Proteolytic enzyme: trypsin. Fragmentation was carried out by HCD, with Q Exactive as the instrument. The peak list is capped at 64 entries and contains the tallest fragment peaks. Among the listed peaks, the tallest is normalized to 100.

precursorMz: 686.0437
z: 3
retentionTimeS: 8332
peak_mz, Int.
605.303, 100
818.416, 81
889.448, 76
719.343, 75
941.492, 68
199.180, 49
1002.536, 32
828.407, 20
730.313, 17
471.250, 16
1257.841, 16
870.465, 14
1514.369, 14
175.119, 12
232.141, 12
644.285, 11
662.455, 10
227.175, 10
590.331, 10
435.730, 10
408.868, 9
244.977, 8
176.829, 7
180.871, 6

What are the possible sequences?
LLAGDSEALALLAVNPFEGR [high]

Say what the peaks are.
y1+ 175.119
a2+ 199.180
b2+ 227.175
y2+ 232.141
y5+ 605.303
y6+ 719.343
y7+ 818.416
b9+ 870.465
y8+ 889.448
b10+ 941.492
y9+ 1002.536

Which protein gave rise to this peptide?
Lipase maturation factor 1 (Lmf1, Q3U3R4), residues 489 to 508.

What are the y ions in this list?
y1, y2, y5, y6, y7, y8 and y9.

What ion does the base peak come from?
Identity of m/z 605.303: y5+ - the last 5 residues (PFEGR), charge 1+.

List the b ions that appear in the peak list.
b2, b9 and b10.